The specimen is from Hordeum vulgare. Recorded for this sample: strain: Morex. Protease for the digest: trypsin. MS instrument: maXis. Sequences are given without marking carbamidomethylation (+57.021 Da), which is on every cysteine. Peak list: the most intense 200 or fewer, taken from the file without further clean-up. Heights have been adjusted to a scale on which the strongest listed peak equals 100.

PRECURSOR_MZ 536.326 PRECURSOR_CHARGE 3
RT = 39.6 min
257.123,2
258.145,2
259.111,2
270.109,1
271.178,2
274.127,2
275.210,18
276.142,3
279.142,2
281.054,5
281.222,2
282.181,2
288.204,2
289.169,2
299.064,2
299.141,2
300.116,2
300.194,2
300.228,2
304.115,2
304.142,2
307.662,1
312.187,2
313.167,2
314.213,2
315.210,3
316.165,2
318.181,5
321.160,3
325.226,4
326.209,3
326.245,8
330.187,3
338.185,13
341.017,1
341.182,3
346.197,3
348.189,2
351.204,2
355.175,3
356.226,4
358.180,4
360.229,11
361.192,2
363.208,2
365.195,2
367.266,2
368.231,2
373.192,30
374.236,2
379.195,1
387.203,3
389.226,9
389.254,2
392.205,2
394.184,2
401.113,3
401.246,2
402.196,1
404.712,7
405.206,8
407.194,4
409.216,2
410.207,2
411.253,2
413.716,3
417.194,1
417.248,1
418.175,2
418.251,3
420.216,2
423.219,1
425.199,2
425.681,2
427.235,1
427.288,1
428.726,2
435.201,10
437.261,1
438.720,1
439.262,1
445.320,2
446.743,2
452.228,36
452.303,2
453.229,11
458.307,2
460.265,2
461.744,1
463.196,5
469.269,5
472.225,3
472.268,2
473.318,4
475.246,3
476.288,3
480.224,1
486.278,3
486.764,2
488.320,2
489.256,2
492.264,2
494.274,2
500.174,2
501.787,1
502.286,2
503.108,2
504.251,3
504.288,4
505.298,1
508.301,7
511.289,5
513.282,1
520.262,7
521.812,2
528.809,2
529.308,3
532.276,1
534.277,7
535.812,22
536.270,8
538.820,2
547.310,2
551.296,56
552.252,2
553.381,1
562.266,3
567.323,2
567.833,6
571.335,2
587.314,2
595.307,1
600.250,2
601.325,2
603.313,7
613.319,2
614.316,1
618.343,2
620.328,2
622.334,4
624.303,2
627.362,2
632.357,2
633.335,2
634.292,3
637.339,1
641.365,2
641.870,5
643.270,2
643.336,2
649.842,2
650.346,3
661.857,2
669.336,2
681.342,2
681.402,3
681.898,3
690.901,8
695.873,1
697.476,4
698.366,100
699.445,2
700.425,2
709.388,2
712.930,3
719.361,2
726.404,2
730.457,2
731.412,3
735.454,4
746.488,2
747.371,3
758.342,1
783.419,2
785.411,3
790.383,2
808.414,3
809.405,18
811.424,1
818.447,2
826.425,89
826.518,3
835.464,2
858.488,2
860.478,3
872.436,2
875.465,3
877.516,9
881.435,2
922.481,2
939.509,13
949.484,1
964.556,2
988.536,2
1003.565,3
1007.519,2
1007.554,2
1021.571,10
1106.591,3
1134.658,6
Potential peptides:
- IIVFIGSPVKYDKK [fairly high, 90%]
Modified residues: none
Formula: C78H127N17O19
Calculated mass: 1605.9494 Da
Bonds covered: 8 of 13
From protein: 26S proteasome non-ATPase regulatory subunit 4 homolog (LOC123449176, A0A8I6Y0T7)
Residues: 110-123
Protein's organism: Hordeum vulgare
Precursor neutral mass: 1605.956 Da
Order not shown by the fragments: P8-V9, K10-D12
Fragment ions:
275.210 y2
681.402 y5
877.516 y7
439.262 y7++
964.556 y8
1021.571 y9
511.289 y9++
1134.658 y10
567.833 y10++
641.365 y11++
690.901 y12++
326.245 b3
473.318 b4
730.457 b7
860.478 y7-NH3
1003.565 y9-H2O
502.286 y9-H2O++
632.357 y11-H2O++
681.898 y12-H2O++
445.320 a4
Likely co-fragmented peptide: MLQFVNYR (2+), giving y2 338.185, b3 373.192, y3 452.228, b4 520.262, y4 551.296, y5 698.366, y6 826.425, y7 939.509